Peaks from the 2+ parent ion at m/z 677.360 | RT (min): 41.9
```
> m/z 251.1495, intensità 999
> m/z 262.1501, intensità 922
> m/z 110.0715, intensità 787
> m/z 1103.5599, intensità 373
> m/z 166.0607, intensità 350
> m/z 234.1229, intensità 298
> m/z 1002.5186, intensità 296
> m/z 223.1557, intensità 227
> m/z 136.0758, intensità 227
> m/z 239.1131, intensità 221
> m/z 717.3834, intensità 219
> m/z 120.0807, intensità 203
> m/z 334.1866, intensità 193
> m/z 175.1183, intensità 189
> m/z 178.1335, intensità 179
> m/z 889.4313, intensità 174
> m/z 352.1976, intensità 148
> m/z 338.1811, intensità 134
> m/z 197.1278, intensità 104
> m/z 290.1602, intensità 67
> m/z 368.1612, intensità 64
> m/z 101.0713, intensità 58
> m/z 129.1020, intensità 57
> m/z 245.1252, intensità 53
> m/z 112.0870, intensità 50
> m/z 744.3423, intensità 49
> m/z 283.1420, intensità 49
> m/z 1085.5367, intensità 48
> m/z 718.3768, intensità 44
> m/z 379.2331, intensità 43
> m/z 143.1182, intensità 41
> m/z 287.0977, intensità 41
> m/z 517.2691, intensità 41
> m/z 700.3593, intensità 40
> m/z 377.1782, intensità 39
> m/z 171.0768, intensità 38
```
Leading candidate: LHTLGDNLLDSR (99%)
Modified residues: none | Elemental formula: C57H96N18O20 | Theoretical neutral mass: 1352.7048 Da | Cleavages seen: 7 of 11 | Protein match: Laminin subunit beta-1 (LAMB1, P07942) | Taxon: Homo sapiens
Fragment annotation: 110.07: immonium H | 112.09: immonium R-NH3 | 175.12: y1 | 223.16: a2 | 239.11: internal HT | 245.13: y2-NH3 | 251.15: b2 | 262.15: y2 | 287.10: internal GDN | 334.19: b3-H2O | 352.20: b3 | 377.18: y3 | 700.36: y6-NH3 | 717.38: y6 | 889.43: y8 | 1002.52: y9 | 1103.56: y10

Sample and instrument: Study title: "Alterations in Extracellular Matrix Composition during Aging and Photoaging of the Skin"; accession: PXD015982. The sample analysed here came from Homo sapiens. Experimental condition: material: skin, forearm (sun-exposed). Protein cleavage by trypsin. The data come from LTQ Orbitrap Velos.